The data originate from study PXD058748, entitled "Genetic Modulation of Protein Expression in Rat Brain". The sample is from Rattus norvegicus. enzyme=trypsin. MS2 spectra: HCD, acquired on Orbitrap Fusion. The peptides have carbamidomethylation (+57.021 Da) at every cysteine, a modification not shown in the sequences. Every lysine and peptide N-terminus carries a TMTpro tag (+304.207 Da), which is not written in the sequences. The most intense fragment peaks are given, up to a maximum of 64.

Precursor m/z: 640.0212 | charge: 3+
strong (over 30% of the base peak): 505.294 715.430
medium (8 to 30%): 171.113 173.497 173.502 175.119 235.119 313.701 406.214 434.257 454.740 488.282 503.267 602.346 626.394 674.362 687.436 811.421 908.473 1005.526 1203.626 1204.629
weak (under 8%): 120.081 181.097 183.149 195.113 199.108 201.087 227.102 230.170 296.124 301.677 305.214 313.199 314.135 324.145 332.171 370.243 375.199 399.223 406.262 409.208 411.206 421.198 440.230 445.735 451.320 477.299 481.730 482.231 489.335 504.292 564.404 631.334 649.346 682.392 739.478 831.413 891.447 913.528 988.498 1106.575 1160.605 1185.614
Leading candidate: EAPIPTPPHWLAER, confident
Mods: only the fixed ones | Elemental formula: C83[13C]7H137N21[15N]2O23 | Mass error: -0.8 ppm | Backbone bonds with an ion: 12 of 13 | Species: Rattus norvegicus | Observed mass: 1917.042 Da
Peak assignments: 171.113 internal PT-CO, 175.119 y(1), 181.097 internal PT-H2O, 195.113 internal PP, 199.108 internal PT, 201.087 internal AE, 235.119 internal PH, 305.214 whole tag, 324.145 internal HW, 332.171 internal PPH, 375.199 y(3), 406.214 y(6) 2+, 406.262 a(1), 421.198 internal PHW, 434.257 b(1), 445.735 y(7)-H2O 2+, 454.740 y(7) 2+, 477.299 a(2), 488.282 y(4), 503.267 y(8) 2+, 505.294 b(2), 602.346 b(3), 631.334 internal PPHWL, 674.362 y(5), 687.436 a(4), 715.430 b(4), 811.421 y(6), 891.447 y(7)-NH3, 908.473 y(7), 913.528 b(6), 988.498 y(8)-NH3, 1005.526 y(8), 1106.575 y(9), 1185.614 y(10)-H2O, 1203.626 y(10), 1204.629 y(10) isotope